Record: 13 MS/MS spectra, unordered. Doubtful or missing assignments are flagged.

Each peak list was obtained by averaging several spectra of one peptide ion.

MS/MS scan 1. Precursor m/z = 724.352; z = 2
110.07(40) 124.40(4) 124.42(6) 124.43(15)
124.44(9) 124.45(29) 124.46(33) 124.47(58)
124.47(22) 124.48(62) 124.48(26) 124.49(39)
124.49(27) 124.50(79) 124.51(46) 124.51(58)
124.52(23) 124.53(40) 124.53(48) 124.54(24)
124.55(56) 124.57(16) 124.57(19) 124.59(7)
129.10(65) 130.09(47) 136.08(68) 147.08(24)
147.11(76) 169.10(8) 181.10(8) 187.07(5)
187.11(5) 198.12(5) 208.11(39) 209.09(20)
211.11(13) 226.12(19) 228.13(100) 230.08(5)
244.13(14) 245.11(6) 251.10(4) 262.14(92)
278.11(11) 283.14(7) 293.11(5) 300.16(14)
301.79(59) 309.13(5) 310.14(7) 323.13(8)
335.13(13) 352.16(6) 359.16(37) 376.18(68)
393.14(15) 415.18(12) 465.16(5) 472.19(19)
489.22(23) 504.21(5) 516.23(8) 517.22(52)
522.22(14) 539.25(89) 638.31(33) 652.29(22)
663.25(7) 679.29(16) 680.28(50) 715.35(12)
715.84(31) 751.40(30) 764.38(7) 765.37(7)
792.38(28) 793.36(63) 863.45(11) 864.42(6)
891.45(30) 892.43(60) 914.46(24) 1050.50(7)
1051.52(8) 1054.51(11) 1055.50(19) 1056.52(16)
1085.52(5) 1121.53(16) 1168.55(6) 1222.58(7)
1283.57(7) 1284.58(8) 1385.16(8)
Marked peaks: 147.11: y1 +K | 262.14: y2 +D | 376.18: y3 +N | 539.25: y4 +Y | 638.31: y5 +V | 751.40: y6 +L | 914.46: y7 +Y | 1051.52: y8 +H | 1222.58: y10 +GN | 226.12: b2 +QP | 283.14: b3 +G | 129.10: y1-H2O | 130.09: y1-NH3 | 244.13: y2-H2O | 245.11: y2-NH3 | 359.16: y3-NH3 | 522.22: y4-NH3 | 208.11: b2-H2O | 209.09: b2-NH3 | 516.23: b5-H2O | 517.22: b5-NH3 | 679.29: b6-H2O | 680.28: b6-NH3 | 792.38: b7-H2O | 793.36: b7-NH3 | 891.45: b8-H2O | 892.43: b8-NH3 | 1054.51: b9-H2O | 1055.50: b9-NH3 | 1168.55: b10-H2O | 1283.57: b11-H2O | 198.12: a2 | 715.35: precursor-H2O(2+) | 715.84: precursor-NH3(2+) | 230.08: internal ND | 278.11: internal YN | 309.13: internal GNH | 393.14: internal YND | 472.19: internal GNHY | 110.07: immonium H | 136.08: immonium Y | 1056.52: b9-NH3+i | 1284.58: b11-H2O+i
Peptide: QPGNHYLVYNDK - 0.99
PTMs: none | Monoisotopic mass: 1446.6892 Da | Protein match: Probable fimbrial chaperone EcpE (ecpE, P77263) | Location: 209-220

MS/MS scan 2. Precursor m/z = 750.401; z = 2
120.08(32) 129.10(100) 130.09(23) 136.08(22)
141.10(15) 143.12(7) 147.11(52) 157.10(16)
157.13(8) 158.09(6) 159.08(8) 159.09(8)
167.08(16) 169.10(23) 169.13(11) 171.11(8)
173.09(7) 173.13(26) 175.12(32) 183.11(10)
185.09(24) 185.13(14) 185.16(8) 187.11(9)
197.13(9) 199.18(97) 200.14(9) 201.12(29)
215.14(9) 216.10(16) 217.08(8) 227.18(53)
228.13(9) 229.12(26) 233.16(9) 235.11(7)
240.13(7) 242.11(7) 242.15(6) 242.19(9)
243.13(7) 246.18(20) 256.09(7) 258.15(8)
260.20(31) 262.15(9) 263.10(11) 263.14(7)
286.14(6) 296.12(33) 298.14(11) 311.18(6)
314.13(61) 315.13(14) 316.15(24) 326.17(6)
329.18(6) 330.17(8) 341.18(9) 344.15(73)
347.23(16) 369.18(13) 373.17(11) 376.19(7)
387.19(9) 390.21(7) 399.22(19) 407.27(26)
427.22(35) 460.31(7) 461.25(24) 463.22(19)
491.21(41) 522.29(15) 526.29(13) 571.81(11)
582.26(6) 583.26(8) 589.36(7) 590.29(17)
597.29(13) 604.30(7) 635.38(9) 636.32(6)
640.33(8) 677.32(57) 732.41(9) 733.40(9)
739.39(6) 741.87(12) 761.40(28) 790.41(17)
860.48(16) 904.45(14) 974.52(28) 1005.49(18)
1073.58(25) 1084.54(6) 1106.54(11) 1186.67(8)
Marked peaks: 147.11: y1 +K | 246.18: y2 +V | 347.23: y3 +T | 460.31: y4 +I | 589.36: y5 +E | 761.40: y7 +GD | 860.48: y8 +V | 974.52: y9 +N | 1073.58: y10 +V | 1186.67: y11 +I | 185.09: b2 +PS | 314.13: b3 +E | 427.22: b4 +I | 526.29: b5 +V | 640.33: b6 +N | 129.10: y1-H2O | 130.09: y1-NH3 | 167.08: b2-H2O | 296.12: b3-H2O | 157.10: a2 | 286.14: a3 | 399.22: a4 | 330.17: internal SEI | 315.13: b3+i
Peptide: PSEIVNVGDEITVK - 0.99
PTMs: none | Monoisotopic mass: 1498.7879 Da | Protein match: Small ribosomal subunit protein bS1 (rpsA, P0AG67) | Location: 231-244

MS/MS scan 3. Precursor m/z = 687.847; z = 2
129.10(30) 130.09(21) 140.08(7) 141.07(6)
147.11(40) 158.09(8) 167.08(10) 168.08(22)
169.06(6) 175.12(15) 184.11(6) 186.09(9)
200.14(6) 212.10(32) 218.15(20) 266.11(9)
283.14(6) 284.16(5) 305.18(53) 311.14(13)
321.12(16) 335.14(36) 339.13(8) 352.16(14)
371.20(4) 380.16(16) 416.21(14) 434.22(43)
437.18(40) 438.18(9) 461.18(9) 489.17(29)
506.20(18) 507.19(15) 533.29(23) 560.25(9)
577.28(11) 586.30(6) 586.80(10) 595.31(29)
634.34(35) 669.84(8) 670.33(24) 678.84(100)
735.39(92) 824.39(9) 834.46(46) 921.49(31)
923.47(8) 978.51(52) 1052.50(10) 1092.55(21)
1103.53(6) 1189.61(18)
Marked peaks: 147.11: y1 +K | 218.15: y2 +A | 305.18: y3 +S | 434.22: y4 +E | 533.29: y5 +V | 634.34: y6 +T | 735.39: y7 +T | 834.46: y8 +V | 921.49: y9 +S | 978.51: y10 +G | 1092.55: y11 +N | 1189.61: y12 +P | 595.31: y12(2+) | 186.09: b2 +QG | 283.14: b3 +P | 129.10: y1-H2O | 130.09: y1-NH3 | 200.14: y2-H2O | 416.21: y4-H2O | 586.30: y12-H2O(2+) | 586.80: y12-NH3(2+) | 168.08: b2-H2O | 169.06: b2-NH3 | 266.11: b3-NH3 | 380.16: b4-NH3 | 437.18: b5-NH3 | 824.39: b9-H2O | 1052.50: b11-H2O | 158.09: a2 | 678.84: precursor-H2O(2+) | 184.11: internal PN-CO | 212.10: internal PN | 438.18: b5-NH3+i
Peptide: QGPNGSVTTVESAK - 0.99
PTMs: none | Monoisotopic mass: 1373.6787 Da | Protein match: Protein YgiW (ygiW, P0ADU5) | Location: 40-53

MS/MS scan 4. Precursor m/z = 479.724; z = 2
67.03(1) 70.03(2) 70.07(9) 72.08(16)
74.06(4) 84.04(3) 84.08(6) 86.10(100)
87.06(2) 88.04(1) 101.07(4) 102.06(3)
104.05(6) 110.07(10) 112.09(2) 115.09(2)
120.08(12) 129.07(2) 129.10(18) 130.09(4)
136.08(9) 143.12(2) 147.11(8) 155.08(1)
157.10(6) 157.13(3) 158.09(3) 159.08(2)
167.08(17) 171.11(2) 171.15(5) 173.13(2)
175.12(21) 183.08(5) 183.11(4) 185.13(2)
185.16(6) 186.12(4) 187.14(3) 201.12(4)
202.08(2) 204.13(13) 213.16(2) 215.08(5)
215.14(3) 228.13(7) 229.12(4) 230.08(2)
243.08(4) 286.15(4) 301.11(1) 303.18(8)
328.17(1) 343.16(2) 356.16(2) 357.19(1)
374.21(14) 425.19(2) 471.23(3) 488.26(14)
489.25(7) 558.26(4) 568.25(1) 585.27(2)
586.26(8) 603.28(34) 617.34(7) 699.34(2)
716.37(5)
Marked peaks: 175.12: y1 +R | 303.18: y2 +Q | 374.21: y3 +A | 488.26: y4 +N | 603.28: y5 +N(deam) | 716.37: y6 +L | 243.08: b2 +Q(pyro)M | 356.16: b3 +L | 158.09: y1-NH3 | 286.15: y2-NH3 | 357.19: y3-NH3 | 471.23: y4-NH3 | 586.26: y5-NH3 | 699.34: y6-NH3 | 84.04: a1 | 215.08: a2 | 328.17: a3 | 201.12: internal LN(deam)-CO | 202.08: internal N(deam)N-CO | 229.12: internal LN(deam) | 230.08: internal N(deam)N | 301.11: internal N(deam)NA | 343.16: internal LN(deam)N | 86.10: immonium L/I | 87.06: immonium N | 101.07: immonium Q | 104.05: immonium M | 112.09: immonium R-NH3
Peptide: Q(pyro)MLN(deam)NAQR - 0.60 or Q(pyro)MLNN(deam)AQR - 0.35
Too few site-determining ions to place the modification firmly.
Protein match: D-tagatose-1,6-bisphosphate aldolase subunit GatY (gatY, P0C8J6) | Location: 8-15

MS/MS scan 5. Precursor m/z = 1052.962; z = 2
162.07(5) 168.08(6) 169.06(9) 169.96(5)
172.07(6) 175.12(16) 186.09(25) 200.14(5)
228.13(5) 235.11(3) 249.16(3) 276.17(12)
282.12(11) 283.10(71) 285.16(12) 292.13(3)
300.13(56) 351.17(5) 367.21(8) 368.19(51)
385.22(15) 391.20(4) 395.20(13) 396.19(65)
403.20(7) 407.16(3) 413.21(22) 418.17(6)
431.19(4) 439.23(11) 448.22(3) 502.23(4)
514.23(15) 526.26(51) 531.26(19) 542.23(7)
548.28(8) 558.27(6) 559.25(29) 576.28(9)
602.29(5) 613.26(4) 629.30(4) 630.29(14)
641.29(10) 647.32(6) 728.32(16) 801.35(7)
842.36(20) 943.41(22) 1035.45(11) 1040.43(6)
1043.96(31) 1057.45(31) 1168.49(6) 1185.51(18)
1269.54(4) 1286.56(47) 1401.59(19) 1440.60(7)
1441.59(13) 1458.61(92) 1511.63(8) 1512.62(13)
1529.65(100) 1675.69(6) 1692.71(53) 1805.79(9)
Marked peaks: 175.12: y1 +R | 276.17: y2 +T | 439.23: y3 +Y | 526.26: y4 +S | 641.29: y5 +D | 728.32: y6 +S | 842.36: y7 +N | 943.41: y8 +T | 1057.45: y9 +N | 1185.51: y10 +Q | 1286.56: y11 +T | 1401.59: y12 +D | 1458.61: y13 +G | 1529.65: y14 +A | 1692.71: y15 +Y | 1805.79: y16 +L | 186.09: b2 +QG | 300.13: b3 +N | 413.21: b4 +L | 576.28: b5 +Y | 647.32: b6 +A | 1040.43: y9-NH3 | 1168.49: y10-NH3 | 1269.54: y11-NH3 | 1440.60: y13-H2O | 1441.59: y13-NH3 | 1511.63: y14-H2O | 1512.62: y14-NH3 | 1675.69: y15-NH3 | 168.08: b2-H2O | 169.06: b2-NH3 | 282.12: b3-H2O | 283.10: b3-NH3 | 395.20: b4-H2O | 396.19: b4-NH3 | 558.27: b5-H2O | 559.25: b5-NH3 | 629.30: b6-H2O | 630.29: b6-NH3 | 801.35: b8-H2O | 385.22: a4 | 548.28: a5 | 1043.96: precursor-H2O(2+) | 172.07: internal GN | 200.14: internal NL-CO | 228.13: internal NL | 235.11: internal YA | 285.16: internal GNL | 292.13: internal YAG | 391.20: internal NLY | 407.16: internal YAGD | 448.22: internal GNLY
Peptide: QGNLYAGDTQNTNSDSYTR - 0.99
PTMs: none | Monoisotopic mass: 2103.9094 Da | Protein match: Ferrienterobactin receptor (fepA, P05825) | Location: 278-296

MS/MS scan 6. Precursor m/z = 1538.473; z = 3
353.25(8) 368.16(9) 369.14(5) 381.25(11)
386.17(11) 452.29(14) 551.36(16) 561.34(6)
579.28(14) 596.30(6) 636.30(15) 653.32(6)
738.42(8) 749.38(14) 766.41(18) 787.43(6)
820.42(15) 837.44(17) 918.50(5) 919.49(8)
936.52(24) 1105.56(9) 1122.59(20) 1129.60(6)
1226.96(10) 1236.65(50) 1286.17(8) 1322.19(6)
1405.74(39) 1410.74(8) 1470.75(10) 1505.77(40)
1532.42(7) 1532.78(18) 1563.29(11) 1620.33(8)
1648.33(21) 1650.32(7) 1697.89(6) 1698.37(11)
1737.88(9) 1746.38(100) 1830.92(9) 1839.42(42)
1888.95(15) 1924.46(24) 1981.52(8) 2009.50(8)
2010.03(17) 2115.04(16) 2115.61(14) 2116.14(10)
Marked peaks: 561.34: y5 | 787.43: y7 +PE | 1129.60: y9 +RW | 1236.65: y21(2+) | 1286.17: y22(2+) +V | 1405.74: y25(2+) +PAA | 1505.77: y27(2+) +AE | 1563.29: y28(2+) +D | 1648.33: y30(2+) +GL | 1697.89: y31(2+) +V | 1746.38: y32(2+) +P | 1839.42: y33(2+) +W | 1888.95: y34(2+) +V | 1924.46: y35(2+) +A | 2009.50: y37(2+) +GI | 386.17: b4 | 596.30: b6 +PL | 653.32: b7 +G | 766.41: b8 +I | 837.44: b9 +A | 936.52: b10 +V | 1122.59: b11 +W | 1737.88: y32-NH3(2+) | 1830.92: y33-NH3(2+) | 368.16: b4-H2O | 369.14: b4-NH3 | 579.28: b6-NH3 | 636.30: b7-NH3 | 749.38: b8-NH3 | 820.42: b9-NH3 | 918.50: b10-H2O | 919.49: b10-NH3 | 1105.56: b11-NH3 | 1532.42: precursor-H2O(3+) | 1532.78: precursor-NH3(3+) | 381.25: internal PLGI | 452.29: internal PLGIA | 551.36: internal PLGIAV | 1698.37: y31(2+)+i | 2010.03: y37(2+)+i
Peptide: QAGEPLGIAVWPVGLDAEPAAVPFQQSVITAEIERWPETALTR - 0.90
PTMs: none | Monoisotopic mass: 4612.3966 Da | Protein match: N5-carboxyaminoimidazole ribonucleotide synthase (purK, P09029) | Location: 18-60

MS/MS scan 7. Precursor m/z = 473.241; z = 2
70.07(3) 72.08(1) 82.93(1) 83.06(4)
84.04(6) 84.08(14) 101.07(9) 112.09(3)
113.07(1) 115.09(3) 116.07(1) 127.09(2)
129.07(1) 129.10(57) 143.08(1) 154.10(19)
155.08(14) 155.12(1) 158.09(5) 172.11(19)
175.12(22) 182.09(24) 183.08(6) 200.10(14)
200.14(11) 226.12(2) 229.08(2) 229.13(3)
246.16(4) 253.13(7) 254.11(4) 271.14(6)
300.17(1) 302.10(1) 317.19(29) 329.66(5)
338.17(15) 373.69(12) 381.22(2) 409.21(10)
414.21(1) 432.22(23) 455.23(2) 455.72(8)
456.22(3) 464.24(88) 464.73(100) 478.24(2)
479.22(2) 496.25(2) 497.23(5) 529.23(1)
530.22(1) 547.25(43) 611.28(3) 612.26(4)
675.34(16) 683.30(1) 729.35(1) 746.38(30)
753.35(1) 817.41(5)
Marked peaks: 175.12: y1 +R | 246.16: y2 +A | 317.19: y3 +A | 432.22: y4 +D | 547.25: y5 +D | 675.34: y6 +K | 338.17: y6(2+) | 746.38: y7 +A | 373.69: y7(2+) | 817.41: y8 +A | 409.21: y8(2+) | 200.10: b2 +QA | 271.14: b3 +A | 158.09: y1-NH3 | 229.13: y2-NH3 | 300.17: y3-NH3 | 414.21: y4-H2O | 529.23: y5-H2O | 530.22: y5-NH3 | 329.66: y6-NH3(2+) | 729.35: y7-NH3 | 182.09: b2-H2O | 183.08: b2-NH3 | 253.13: b3-H2O | 254.11: b3-NH3 | 381.22: b4-H2O | 496.25: b5-H2O | 497.23: b5-NH3 | 611.28: b6-H2O | 612.26: b6-NH3 | 683.30: b7-NH3 | 753.35: b8-H2O | 101.07: a1 | 172.11: a2 | 464.24: precursor-H2O(2+) | 464.73: precursor-NH3(2+) | 115.09: internal AA-CO | 143.08: internal AA | 200.14: internal AK | 302.10: internal DDA | 84.04: immonium Q-NH3 | 84.08: immonium K-NH3 | 112.09: immonium R-NH3
Peptide: QAAKDDAAR - 0.99
PTMs: none | Monoisotopic mass: 944.4676 Da | Protein match: Major outer membrane lipoprotein Lpp (lpp, P69776) | Location: 56-64

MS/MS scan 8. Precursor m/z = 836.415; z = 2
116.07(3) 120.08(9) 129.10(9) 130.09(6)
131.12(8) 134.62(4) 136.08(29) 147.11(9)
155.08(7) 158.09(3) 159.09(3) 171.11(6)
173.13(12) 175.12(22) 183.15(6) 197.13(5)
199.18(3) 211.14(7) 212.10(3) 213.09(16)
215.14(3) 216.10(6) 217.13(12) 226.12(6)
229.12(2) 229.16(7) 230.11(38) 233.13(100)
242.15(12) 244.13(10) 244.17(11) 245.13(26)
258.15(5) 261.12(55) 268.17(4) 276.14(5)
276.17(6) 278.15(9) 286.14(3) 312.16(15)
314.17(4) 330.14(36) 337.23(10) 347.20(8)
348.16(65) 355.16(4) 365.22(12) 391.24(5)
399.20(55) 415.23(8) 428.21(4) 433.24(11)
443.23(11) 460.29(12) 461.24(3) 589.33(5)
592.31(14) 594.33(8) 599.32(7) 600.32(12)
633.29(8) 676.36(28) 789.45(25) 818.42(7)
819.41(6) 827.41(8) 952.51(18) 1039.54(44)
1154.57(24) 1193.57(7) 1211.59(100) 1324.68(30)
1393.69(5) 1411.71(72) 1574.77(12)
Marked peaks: 175.12: y1 +R | 276.17: y2 +T | 347.20: y3 +A | 460.29: y4 +L | 589.33: y5 +E | 676.36: y6 +S | 789.45: y7 +I | 952.51: y8 +Y | 1039.54: y9 +S | 1154.57: y10 +D | 1211.59: y11 +G | 1324.68: y12 +I | 1411.71: y13 +S | 1574.77: y14 +Y | 261.12: b2 +PY | 348.16: b3 +S | 461.24: b4 +I | 633.29: b6 +GD | 158.09: y1-NH3 | 1193.57: y11-H2O | 1393.69: y13-H2O | 330.14: b3-H2O | 443.23: b4-H2O | 233.13: a2 | 433.24: a4 | 827.41: precursor-H2O(2+) | 171.11: internal IG | 258.15: internal SIG | 286.14: internal IGD | 314.17: internal ELA | 136.08: immonium Y
Peptide: PYSIGDSYISELATR - 0.99
PTMs: none | Monoisotopic mass: 1670.8152 Da | Protein match: Ribosomal RNA large subunit methyltransferase G (rlmG, P42596) | Location: 67-81

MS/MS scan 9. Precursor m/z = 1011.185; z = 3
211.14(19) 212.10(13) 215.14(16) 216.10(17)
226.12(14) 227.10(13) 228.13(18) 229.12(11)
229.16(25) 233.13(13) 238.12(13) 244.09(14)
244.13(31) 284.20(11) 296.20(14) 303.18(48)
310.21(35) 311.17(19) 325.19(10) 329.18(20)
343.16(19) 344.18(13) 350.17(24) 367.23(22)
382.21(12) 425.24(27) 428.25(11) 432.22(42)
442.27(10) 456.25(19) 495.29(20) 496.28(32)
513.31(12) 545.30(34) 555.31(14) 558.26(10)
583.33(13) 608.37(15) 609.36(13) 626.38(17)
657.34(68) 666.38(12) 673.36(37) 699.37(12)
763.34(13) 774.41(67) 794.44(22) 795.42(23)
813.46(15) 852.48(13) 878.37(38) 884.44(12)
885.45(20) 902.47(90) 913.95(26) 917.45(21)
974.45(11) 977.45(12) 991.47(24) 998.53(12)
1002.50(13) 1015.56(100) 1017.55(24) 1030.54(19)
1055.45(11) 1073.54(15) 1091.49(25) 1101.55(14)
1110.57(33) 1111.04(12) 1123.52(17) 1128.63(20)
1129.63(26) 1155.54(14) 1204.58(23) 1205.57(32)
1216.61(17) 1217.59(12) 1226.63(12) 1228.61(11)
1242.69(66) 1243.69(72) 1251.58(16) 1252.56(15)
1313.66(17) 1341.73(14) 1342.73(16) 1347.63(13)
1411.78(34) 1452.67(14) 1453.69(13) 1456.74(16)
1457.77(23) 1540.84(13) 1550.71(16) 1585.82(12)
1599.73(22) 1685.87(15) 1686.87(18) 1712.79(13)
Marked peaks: 303.18: y2 +QR | 432.22: y3 +E | 545.30: y4 +I | 673.36: y5 +Q | 774.41: y6 +T | 902.47: y7 +Q | 1015.56: y8 +I | 1128.63: y9 +I | 1342.73: y11 +VN(deam) | 1457.77: y12 +D | 1585.82: y13 +Q | 1686.87: y14 +T | 216.10: b2 +QS | 329.18: b3 +I | 442.27: b4 +L | 513.31: b5 +A | 626.38: b6 +L | 885.45: y7-NH3 | 998.53: y8-NH3 | 1226.63: y10-NH3 | 1101.55: y19-H2O(2+) | 311.17: b3-H2O | 425.24: b4-NH3 | 495.29: b5-H2O | 496.28: b5-NH3 | 608.37: b6-H2O | 609.36: b6-NH3 | 666.38: b7-NH3 | 794.44: b8-H2O | 795.42: b8-NH3 | 227.10: internal EP | 229.12: internal N(deam)I | 244.09: internal QD | 343.16: internal QDV | 1129.63: y9+i
Peptide: QSILALGEPGTFMTQDVN(deam)IIQTQIEQR - 0.99
PTMs: deamidation on N18 | Monoisotopic mass: 3030.5332 Da | Protein match: Cell division protein FtsQ (ftsQ, P06136) | Location: 76-102

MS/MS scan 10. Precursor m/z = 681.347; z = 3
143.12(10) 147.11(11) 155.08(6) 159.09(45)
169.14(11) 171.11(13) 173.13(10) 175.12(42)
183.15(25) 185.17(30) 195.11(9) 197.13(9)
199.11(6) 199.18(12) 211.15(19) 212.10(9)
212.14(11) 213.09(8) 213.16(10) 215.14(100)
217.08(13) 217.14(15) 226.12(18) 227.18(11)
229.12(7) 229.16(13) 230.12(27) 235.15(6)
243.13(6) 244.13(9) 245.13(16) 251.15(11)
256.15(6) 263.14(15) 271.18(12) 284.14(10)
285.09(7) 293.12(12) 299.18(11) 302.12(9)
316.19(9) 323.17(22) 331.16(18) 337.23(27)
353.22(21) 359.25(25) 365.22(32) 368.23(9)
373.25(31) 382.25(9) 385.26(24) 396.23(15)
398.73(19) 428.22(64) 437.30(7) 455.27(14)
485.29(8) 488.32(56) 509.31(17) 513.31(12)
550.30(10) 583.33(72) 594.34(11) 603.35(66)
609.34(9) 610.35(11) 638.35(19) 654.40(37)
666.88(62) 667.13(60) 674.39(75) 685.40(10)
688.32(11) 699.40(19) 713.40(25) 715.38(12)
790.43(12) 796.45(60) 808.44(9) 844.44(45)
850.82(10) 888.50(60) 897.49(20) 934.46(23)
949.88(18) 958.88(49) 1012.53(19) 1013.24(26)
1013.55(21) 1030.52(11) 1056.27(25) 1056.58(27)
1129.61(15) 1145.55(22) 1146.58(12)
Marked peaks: 175.12: y1 +R | 385.26: y3 +PI | 513.31: y4 +Q | 699.40: y5 +W | 796.45: y6 +P | 398.73: y6(2+) | 897.49: y7 +T | 1012.53: y8 +D | 713.40: b6 | 844.44: b7 +M | 1030.52: b8 +W | 1145.55: b9 +D | 934.46: b15(2+) | 271.18: y2-NH3 | 368.23: y3-NH3 | 685.40: a6 | 159.09: immonium W
Peptide: QDRLSIMWDTPWQPIR - 0.99
PTMs: none | Monoisotopic mass: 2041.0204 Da | Protein match: Protein YhjJ (yhjJ, P37648) | Location: 272-287

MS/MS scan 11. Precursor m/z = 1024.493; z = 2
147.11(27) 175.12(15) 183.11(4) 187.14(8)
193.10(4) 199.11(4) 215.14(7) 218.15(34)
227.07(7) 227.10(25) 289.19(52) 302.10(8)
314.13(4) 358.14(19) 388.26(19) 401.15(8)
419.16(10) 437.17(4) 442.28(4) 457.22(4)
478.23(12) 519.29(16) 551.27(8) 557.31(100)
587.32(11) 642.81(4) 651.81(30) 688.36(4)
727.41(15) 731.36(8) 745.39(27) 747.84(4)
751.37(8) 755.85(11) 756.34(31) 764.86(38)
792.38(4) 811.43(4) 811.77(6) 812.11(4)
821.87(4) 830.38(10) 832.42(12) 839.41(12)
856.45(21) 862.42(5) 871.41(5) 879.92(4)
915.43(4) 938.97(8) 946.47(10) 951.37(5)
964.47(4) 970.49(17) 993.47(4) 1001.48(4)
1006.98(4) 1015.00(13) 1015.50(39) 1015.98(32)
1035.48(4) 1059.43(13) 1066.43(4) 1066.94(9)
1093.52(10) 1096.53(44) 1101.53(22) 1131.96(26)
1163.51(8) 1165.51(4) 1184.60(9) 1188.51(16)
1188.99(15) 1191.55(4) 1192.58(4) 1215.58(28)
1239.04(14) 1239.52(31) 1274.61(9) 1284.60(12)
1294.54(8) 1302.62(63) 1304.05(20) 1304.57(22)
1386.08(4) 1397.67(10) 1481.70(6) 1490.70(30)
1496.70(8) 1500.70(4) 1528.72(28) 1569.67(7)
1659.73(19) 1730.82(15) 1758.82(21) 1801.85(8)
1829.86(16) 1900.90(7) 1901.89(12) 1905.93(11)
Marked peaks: 147.11: y1 +K | 218.15: y2 +A | 289.19: y3 +A | 388.26: y4 +V | 519.29: y5 +M | 745.39: y7 +PE | 832.42: y8 +S | 442.28: b4 | 557.31: b5 +D | 727.41: b7 +GL | 856.45: b8 +E | 970.49: b9 +N | 1101.53: b10 +M | 551.27: b10(2+) | 1901.89: b18 | 1304.57: y12-NH3 | 839.41: b8-NH3 | 756.34: b14-H2O(2+) | 821.87: b15-H2O(2+) | 871.41: b16-H2O(2+) | 1015.50: precursor-H2O(2+) | 1015.98: precursor-NH3(2+) | 314.13: internal SPE | 358.14: internal PEM | 457.22: internal PEMV
Peptide: RATIDGLENMN(deam)SPEMVAAK - 0.99
PTMs: deamidation on N11 | Monoisotopic mass: 2046.9714 Da | Protein match: Small ribosomal subunit protein uS5 (rpsE, P0A7W1) | Location: 138-156

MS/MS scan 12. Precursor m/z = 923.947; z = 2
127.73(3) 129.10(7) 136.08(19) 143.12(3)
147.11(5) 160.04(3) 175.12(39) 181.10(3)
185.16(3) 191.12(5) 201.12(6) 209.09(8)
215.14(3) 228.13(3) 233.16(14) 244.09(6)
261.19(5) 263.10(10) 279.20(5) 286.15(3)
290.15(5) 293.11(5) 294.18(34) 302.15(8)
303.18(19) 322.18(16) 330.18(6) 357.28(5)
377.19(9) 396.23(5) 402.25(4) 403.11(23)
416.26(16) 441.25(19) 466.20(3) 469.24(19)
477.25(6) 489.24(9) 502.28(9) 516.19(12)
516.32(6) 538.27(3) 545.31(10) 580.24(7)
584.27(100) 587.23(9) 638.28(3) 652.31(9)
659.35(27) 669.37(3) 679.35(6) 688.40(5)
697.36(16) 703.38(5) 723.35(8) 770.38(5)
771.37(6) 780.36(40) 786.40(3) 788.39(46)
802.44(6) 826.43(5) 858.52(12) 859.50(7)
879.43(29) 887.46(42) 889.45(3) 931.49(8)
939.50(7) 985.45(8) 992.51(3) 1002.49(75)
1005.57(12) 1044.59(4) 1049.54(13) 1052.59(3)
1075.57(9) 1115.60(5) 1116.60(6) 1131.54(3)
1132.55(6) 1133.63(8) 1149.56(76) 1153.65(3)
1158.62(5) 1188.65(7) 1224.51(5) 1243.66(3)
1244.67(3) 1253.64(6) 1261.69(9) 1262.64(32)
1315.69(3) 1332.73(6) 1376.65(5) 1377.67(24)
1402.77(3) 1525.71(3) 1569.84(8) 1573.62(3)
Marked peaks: 175.12: y1 +R | 303.18: y2 +Q | 416.26: y3 +I | 545.31: y4 +E | 1525.71: y12 | 209.09: b2 +Q(pyro)P | 322.18: b3 +I | 469.24: b4 +F | 584.27: b5 +D | 697.36: b6 +L | 286.15: y2-NH3 | 771.37: y6-H2O | 985.45: y8-H2O | 679.35: b6-H2O | 181.10: a2 | 294.18: a3 | 441.25: a4 | 669.37: a6
Peptide: Q(pyro)PIFDLFDVEN(deam)EIQR - 0.99
PTMs: cyclisation to pyroglutamate on Q1 and deamidation on N11 | Monoisotopic mass: 1845.8785 Da | Protein match: Ribonuclease G (rng, P0A9J0) | Location: 264-278

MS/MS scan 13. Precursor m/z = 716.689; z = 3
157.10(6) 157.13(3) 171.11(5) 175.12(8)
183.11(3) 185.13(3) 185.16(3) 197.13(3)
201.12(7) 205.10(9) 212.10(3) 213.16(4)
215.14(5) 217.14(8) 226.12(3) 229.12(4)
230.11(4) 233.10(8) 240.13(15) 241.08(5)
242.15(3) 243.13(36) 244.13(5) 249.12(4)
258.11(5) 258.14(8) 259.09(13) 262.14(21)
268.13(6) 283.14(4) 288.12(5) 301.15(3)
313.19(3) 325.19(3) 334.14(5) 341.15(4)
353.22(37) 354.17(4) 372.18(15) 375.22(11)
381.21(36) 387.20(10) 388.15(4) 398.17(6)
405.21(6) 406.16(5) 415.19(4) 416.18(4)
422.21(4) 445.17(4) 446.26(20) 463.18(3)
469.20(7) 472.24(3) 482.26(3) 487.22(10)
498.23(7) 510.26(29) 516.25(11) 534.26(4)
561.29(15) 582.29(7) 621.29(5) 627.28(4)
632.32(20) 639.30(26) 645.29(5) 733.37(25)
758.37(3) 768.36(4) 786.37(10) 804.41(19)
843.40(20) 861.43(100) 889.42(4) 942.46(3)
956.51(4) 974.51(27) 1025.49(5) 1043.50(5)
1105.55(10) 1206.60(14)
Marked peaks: 262.14: y2 +DK | 375.22: y3 +I | 446.26: y4 +A | 561.29: y5 +D | 632.32: y6 +A | 733.37: y7 +T | 804.41: y8 +A | 861.43: y9 +G | 974.51: y10 +I | 1105.55: y11 +M | 1206.60: y12 +T | 268.13: b3 +Q(pyro)GV | 381.21: b4 +L | 510.26: b5 +E | 639.30: b6 +E | 786.37: b7 +F | 942.46: b9 +GV | 1043.50: b10 +T | 244.13: y2-H2O | 422.21: y9-H2O(2+) | 956.51: y10-H2O | 621.29: b6-H2O | 768.36: b7-H2O | 1025.49: b10-H2O | 240.13: a3 | 353.22: a4 | 482.26: a5 | 758.37: a7 | 157.10: internal GV | 157.13: internal AI-CO | 171.11: internal IG | 183.11: internal VT-H2O | 185.13: internal AI | 185.16: internal VL-CO | 201.12: internal VT | 205.10: internal FG | 212.10: internal GAT-H2O | 213.16: internal VL | 215.14: internal LE-CO | 229.12: internal ID | 230.11: internal GAT | 233.10: internal TM | 241.08: internal EE-H2O | 242.15: internal IGA | 243.13: internal LE | 258.11: internal ADA | 258.14: internal GVT | 259.09: internal EE | 288.12: internal TAD | 301.15: internal GATA | 334.14: internal EFG | 354.17: internal LEE-H2O | 372.18: internal LEE | 388.15: internal EEF-H2O | 405.21: internal FGVT | 406.16: internal EEF | 463.18: internal EEFG
Peptide: Q(pyro)GVLEEFGVTMIGATADAIDK - 0.99
PTMs: cyclisation to pyroglutamate on Q1 | Monoisotopic mass: 2147.0456 Da | Protein match: Carbamoyl phosphate synthase large chain (carB, P00968) | Location: 105-125

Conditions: The biological material was derived from Escherichia coli. Fragmentation = HCD.